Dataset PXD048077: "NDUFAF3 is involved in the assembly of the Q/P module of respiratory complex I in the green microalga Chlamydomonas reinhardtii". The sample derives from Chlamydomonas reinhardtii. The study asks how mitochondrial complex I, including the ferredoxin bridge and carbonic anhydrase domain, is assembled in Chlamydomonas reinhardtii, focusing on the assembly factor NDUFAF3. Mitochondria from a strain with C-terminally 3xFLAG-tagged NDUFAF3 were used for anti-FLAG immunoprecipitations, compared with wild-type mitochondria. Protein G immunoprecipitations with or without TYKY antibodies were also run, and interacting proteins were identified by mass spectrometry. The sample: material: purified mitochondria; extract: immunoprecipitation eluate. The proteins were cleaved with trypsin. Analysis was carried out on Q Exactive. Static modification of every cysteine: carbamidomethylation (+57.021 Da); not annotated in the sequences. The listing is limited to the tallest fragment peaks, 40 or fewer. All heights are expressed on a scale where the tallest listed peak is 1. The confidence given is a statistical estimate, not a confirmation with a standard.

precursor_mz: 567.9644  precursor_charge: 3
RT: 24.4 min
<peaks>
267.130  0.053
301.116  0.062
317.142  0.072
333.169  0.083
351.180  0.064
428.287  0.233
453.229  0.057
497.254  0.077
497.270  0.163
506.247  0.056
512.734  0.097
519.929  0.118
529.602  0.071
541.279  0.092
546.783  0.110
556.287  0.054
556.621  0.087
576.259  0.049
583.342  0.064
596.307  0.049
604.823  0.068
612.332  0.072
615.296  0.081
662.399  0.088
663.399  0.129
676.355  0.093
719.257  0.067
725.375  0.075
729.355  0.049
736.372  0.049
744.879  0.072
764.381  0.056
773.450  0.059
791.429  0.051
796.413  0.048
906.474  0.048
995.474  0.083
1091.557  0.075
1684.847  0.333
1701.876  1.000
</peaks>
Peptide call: VNHFINADEPHPLAK
Estimated confidence: 99%
Other contenders: -
Modified residues: none; Organism: Chlamydomonas reinhardtii; Observed mass: 1700.871 Da
Fragment assignments: 428.29 is y4; 662.40 is y6; 791.43 is y7; 906.47 is y8; 1091.56 is y10; 676.36 is y12^2; 744.88 is y13^2; 351.18 is b3; 725.38 is b6; 796.41 is b7; 736.37 is y13-17^2; 333.17 is b3-18; 1701.88 is p; 301.12 is int NAD